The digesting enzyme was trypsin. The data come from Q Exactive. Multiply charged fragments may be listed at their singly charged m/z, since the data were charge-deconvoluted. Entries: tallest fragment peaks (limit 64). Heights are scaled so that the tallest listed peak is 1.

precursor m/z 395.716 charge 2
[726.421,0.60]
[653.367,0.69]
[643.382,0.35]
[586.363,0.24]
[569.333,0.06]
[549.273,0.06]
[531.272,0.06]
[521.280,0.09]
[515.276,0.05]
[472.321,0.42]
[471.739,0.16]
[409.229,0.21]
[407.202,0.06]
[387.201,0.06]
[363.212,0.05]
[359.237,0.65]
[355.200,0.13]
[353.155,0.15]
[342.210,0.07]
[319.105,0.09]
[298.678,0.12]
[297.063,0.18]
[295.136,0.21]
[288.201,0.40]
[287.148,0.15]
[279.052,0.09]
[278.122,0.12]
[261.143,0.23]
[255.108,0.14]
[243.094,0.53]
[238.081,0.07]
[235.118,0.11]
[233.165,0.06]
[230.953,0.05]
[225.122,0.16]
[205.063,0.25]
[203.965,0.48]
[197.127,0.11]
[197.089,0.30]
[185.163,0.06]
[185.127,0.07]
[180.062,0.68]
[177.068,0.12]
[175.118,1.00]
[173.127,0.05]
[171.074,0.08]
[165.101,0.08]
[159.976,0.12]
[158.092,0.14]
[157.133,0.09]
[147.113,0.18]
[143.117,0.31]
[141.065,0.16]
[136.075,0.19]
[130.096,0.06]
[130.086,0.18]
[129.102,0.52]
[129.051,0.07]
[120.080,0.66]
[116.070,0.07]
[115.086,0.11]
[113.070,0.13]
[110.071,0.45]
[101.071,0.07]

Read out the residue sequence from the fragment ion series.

For the precursor at m/z 395.716 in charge state 2+, the neutral mass is 789.417 Da.

y-ion ladder, read starting at the C-terminus, from H2O plus a proton (19.018):
y1 175.118: +156.100 = R
y2 288.201: +113.083 = L/I
y3 359.237: +71.036 = A
y4 472.321: +113.084 = L/I
y5 586.363: +114.042 = N
y6 643.382: +57.019 = G
Spacing between the final y ion and MH+: 147.04 = M(+15.99)

Start at 1.007 (a proton) and follow the b series from the N-terminus:
b2 205.063: +204.056 = a gap (could be G + M(+15.99), in either order)
b3 319.105: +114.042 = N

Assigned peptide M[+15.9949]GNLAIR, theoretical mass 789.417 Da. Note that the steps do not separate L from I.

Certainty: confident
Interpreted peaks: 175.118 = y1, 359.237 = y3, 472.321 = y4, 288.201 = y2, 643.382 = y6, 205.063 = b2, 586.363 = y5, 141.065 = b2-CH4SO, 255.108 = b3-CH4SO, 158.092 = y1-NH3, 177.068 = a2, 319.105 = b3, 342.210 = y3-NH3, 387.201 = precursor-NH3²⁺, 569.333 = y5-NH3